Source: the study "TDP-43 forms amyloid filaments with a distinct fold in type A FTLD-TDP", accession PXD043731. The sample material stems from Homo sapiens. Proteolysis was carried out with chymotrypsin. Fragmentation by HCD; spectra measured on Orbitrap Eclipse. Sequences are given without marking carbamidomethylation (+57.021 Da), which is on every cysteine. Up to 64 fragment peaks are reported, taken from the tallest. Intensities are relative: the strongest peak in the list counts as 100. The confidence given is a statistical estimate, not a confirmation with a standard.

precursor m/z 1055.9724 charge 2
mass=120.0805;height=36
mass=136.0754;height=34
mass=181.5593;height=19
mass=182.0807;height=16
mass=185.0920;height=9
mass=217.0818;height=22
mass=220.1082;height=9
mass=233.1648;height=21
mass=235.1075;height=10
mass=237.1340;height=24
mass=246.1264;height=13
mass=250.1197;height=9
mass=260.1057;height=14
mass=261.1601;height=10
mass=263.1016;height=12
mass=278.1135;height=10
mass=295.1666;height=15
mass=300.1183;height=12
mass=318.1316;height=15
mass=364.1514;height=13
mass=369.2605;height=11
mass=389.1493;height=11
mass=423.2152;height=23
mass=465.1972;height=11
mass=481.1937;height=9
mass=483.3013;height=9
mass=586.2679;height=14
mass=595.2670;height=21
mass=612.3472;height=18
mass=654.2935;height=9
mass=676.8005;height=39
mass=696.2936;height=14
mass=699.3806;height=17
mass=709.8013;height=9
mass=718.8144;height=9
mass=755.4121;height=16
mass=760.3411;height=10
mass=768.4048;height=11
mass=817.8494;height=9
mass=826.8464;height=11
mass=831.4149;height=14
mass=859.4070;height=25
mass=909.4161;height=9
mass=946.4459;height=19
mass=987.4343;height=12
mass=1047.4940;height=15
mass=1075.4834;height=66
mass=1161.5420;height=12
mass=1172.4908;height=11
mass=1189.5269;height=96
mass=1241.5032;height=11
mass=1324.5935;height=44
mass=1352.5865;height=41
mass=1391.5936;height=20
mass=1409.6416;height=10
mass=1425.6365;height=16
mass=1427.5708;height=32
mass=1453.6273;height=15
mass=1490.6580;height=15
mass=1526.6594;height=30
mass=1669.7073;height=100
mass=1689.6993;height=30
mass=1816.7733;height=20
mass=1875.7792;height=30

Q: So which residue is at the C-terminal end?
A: Tyrosine (Y)

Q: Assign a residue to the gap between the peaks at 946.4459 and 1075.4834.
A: The distance between the peaks is 129.0375, which fits the residue mass of glutamate (E), 129.0426.

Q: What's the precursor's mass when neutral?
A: Subtract 1.00728 from the m/z and multiply the result by 2: 2109.930 Da.

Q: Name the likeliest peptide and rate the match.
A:
1. VLRNESCSENYTTDFIY [99%]

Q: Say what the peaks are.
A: {"b14": 1669.7073, "b10": 1189.5269, "b9": 1075.4834, "a11": 1324.5935, "b11": 1352.5865, "b11++": 676.8005, "immonium F": 120.0805, "immonium Y": 136.0754, "b7": 859.4070, "int ES": 217.0818, "b10++": 595.2670, "int FI-CO": 233.1648, "b15": 1816.7733, "b8": 946.4459, "b5": 612.3472, "b6": 699.3806, "a12": 1425.6365, "y1": 182.0807, "a9": 1047.4940, "b12": 1453.6273, "int TTD": 318.1316, "y2": 295.1666, "b10-H2O++": 586.2679, "a7": 831.4149, "int TDF": 364.1514, "int TTD-H2O": 300.1183, "int DF": 263.1016, "b3": 369.2605, "int TTDF": 465.1972, "b14-NH3++": 826.8464, "b10-NH3": 1172.4908, "int DF-CO": 235.1075, "int FI": 261.1601, "int NY": 278.1135, "int YTTD": 481.1937, "int NY-CO": 250.1197, "b4": 483.3013, "b12-NH3++": 718.8144}

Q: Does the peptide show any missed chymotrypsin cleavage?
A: The number of missed sites is 3: after L2, Y11 and F15.

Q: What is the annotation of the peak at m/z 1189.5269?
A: The peak at m/z 1189.5269 is b10: the first 10 residues (VLRNESCSEN), charge 1+.

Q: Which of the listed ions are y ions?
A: y1 and y2.

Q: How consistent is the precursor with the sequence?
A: The expected m/z is 1055.9729, making the error -0.5 ppm.